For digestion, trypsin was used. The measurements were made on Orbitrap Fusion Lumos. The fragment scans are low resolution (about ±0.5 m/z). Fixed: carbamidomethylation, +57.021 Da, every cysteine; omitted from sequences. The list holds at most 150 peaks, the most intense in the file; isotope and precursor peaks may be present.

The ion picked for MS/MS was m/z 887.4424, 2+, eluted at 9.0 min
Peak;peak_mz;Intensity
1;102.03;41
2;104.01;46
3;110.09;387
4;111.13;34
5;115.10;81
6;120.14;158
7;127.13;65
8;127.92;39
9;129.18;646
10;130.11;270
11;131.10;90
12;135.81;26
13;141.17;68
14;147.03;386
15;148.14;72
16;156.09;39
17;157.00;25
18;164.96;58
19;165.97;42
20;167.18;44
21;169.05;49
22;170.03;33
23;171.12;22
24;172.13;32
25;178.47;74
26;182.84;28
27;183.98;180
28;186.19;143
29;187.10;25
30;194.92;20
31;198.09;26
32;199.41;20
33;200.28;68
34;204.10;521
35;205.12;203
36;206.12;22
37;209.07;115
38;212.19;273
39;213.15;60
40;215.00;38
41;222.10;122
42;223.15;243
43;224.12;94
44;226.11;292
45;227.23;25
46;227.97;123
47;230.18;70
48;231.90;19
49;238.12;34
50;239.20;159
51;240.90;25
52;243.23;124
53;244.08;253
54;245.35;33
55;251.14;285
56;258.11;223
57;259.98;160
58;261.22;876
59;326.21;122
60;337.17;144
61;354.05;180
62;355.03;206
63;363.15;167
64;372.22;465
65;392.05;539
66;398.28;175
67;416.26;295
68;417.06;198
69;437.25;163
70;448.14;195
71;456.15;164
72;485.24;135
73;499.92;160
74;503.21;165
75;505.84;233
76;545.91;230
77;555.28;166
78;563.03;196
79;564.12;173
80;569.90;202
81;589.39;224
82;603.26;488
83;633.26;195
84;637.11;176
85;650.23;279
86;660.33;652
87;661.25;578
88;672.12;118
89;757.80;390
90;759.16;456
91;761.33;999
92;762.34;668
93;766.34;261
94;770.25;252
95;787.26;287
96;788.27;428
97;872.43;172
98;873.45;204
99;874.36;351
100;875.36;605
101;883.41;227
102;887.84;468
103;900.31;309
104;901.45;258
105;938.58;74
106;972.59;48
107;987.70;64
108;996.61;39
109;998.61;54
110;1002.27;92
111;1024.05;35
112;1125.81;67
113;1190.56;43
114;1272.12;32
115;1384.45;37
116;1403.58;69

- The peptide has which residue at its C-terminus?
  Lysine (K).

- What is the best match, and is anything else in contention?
  DKQMFHIITGPNMGGK [99%]

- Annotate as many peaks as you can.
  761.33 y8+ | 261.22 y3+ | 660.33 y7+ | 392.05 y4+ | 204.10 y2+ | 603.26 y6+ | 372.22 b3+ | 110.09 imm(H) | 147.03 y1+ | 874.36 y9+ | 900.31 b7+ | 226.11 b2-H2O+ | 787.26 b6+ | 650.23 b5+ | 244.08 b2+ | 770.25 b6-NH3+ | 883.41 b7-NH3+ | 355.03 b3-NH3+ | 563.03 y11++ | 633.26 b5-NH3+ | 354.05 b3-H2O+ | 872.43 a7+ | 503.21 b4+ | 120.14 imm(F) | 485.24 b4-H2O+ or y10-H2O++ | 104.01 imm(M)